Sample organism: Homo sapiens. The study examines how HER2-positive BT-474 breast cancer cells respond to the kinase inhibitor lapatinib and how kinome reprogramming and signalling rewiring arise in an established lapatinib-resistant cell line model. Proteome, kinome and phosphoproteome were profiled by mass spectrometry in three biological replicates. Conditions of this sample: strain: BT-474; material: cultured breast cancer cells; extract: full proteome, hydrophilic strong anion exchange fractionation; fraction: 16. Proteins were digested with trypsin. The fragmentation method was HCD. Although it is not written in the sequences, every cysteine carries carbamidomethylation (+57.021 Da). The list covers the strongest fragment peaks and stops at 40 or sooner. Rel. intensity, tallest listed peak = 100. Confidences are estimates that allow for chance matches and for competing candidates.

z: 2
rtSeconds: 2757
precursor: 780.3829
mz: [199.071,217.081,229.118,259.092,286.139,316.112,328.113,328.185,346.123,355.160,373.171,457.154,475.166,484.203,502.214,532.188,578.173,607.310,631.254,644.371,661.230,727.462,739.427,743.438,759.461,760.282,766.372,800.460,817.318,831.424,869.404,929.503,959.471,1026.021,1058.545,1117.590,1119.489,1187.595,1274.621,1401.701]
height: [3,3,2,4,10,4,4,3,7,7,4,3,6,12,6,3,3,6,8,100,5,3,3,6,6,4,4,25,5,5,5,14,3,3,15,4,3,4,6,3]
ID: [Carbamyl]-LESEEEGVPSTAIR (99%)
Precursor mass error: +2.4 ppm
Matched intensity: 78%
Source protein: Cyclin-dependent kinase 1 (CDK1, P06493)
Residues: 37-50
Order not shown by the fragments: L1-E2, P9-R14
Interpreted peaks:
mz,ion
644.371,y6
743.438,y7
800.460,y8
929.503,y9
1058.545,y10
1187.595,y11
1274.621,y12
286.139,b2
373.171,b3
502.214,b4
631.254,b5
817.318,b7
355.160,b3-H2O
484.203,b4-H2O
199.071,internal ES-H2O
217.081,internal ES
259.092,internal EE
316.112,internal EEG
328.113,internal ESE-H2O
346.123,internal ESE
475.166,internal ESEE